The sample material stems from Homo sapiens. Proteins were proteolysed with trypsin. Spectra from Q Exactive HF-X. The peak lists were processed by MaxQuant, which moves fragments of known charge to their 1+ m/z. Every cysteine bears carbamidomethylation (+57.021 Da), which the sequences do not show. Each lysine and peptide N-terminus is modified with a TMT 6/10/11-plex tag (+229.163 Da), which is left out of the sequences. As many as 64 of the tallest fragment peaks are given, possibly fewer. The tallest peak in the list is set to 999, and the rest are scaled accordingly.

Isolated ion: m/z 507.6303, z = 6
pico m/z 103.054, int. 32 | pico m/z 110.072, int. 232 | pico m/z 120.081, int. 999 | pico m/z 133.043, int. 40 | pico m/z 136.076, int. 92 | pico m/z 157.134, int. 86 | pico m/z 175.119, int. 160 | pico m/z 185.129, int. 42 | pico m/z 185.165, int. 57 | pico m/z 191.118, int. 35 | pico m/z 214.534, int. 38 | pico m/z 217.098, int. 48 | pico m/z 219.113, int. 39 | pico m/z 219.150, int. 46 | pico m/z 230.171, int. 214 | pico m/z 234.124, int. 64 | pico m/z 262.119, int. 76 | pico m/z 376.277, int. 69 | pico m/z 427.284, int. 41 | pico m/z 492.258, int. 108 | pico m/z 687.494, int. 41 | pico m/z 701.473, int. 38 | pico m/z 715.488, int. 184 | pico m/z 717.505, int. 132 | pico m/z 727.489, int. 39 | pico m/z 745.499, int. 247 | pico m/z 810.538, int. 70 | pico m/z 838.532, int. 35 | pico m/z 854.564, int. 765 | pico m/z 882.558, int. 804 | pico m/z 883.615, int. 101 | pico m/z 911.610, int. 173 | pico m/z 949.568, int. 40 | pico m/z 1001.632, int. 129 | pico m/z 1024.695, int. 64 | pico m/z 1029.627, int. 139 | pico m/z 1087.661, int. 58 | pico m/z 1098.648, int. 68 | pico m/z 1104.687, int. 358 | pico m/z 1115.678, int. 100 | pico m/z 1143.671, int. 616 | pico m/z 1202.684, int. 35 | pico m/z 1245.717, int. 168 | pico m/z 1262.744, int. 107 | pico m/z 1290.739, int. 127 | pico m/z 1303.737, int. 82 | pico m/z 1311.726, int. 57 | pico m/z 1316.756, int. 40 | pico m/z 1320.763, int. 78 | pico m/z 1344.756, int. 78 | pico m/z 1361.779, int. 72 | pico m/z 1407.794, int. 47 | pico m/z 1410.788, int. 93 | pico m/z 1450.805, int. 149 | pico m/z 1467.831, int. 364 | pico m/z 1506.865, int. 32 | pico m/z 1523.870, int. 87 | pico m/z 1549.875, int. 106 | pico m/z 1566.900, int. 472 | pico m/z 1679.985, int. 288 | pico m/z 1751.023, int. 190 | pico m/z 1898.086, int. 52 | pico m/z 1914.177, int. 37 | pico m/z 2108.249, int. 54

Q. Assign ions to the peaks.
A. 110.07 [Imm-H], 120.08 [Imm-F], 136.08 [Imm-Y], 157.13 [internal-AI-CO], 175.12 [y(1)], 185.13 [internal-AI], 191.12 [internal-FA-CO], 219.11 [internal-FA], 230.17 [whole tag], 234.12 [internal-FN-CO], 262.12 [internal-FN], 492.26 [y(4)], 717.51 [a(3)], 727.49 [b(3)-H2O], 745.50 [b(3)], 854.56 [a(4)], 882.56 [b(4)], 1001.63 [a(5)], 1029.63 [b(5)], 1087.66 [y(7)-NH3], 1104.69 [y(7)], 1115.68 [a(6)], 1143.67 [b(6)], 1202.68 [y(8)-NH3], 1262.74 [a(7)], 1290.74 [b(7)], 1303.74 [y(9)-NH3], 1320.76 [y(9)], 1344.76 [b(8)-NH3], 1361.78 [b(8)], 1450.81 [y(10)-NH3], 1467.83 [y(10)], 1549.88 [y(11)-NH3], 1566.90 [y(11)], 1679.99 [y(12)], 1751.02 [y(13)], 1898.09 [y(14)]

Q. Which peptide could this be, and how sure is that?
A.
1. KGTHFNFAIVFTDVKRPGYR (confidence 0.99)

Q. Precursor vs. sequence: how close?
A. The calculated m/z comes out at 507.6303, for an error of +0.1 ppm.

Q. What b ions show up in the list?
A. b3, b4, b5, b6, b7 and b8.